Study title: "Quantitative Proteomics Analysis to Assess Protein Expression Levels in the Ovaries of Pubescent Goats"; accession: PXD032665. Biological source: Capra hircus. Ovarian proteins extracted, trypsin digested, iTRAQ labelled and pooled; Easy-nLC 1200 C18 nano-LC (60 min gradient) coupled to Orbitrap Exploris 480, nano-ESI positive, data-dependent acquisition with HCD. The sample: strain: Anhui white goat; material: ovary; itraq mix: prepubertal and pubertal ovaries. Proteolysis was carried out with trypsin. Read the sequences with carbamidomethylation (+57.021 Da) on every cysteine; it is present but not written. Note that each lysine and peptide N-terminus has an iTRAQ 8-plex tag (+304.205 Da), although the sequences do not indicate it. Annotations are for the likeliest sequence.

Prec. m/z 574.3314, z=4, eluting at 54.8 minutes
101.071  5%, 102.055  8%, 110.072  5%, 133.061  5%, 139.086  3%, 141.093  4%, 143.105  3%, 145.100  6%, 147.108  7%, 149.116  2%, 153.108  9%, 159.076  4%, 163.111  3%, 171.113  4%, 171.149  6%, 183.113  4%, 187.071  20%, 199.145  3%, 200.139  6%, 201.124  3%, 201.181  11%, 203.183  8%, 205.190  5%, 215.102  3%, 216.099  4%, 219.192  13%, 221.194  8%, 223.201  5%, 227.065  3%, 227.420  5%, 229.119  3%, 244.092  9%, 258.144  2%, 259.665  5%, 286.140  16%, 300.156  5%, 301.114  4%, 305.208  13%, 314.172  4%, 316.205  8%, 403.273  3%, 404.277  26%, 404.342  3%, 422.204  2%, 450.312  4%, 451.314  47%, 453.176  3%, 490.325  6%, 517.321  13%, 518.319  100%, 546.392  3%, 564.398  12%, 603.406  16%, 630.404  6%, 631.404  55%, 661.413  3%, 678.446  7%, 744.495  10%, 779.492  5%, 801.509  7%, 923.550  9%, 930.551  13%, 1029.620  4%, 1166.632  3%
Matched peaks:
y1: 451.314
y2: 564.398
y3: 678.446
y4: 779.492
y6: 923.550
y8: 1166.632
b1: 404.277
b2: 518.319
b3: 631.404
b4: 744.495
b5: 801.509
b6: 930.551
b7: 1029.620
y2-H2O: 546.392
y3-NH3: 661.413
a2: 490.325
a3: 603.406
int(GE-CO): 159.076
int(IG): 171.113
int(VV-CO): 171.149
int(GE): 187.071
int(VV): 199.145
int(EV-CO): 201.124
int(VD): 215.102
int(EV): 229.119
int(DQ): 244.092
int(GEV): 286.140
int(IGE): 300.156
int(DQG): 301.114
int(VVD): 314.172
immonium Q: 101.071
immonium E: 102.055
Match: VNIIGEVVDQGSTNLK (almost certain)
PTMs: only the fixed ones
Calculated monoisotopic mass: 2293.3103 Da
Bonds covered: 13 of 15
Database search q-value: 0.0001
Residues the ladder does not order: D9-Q10, G11-S12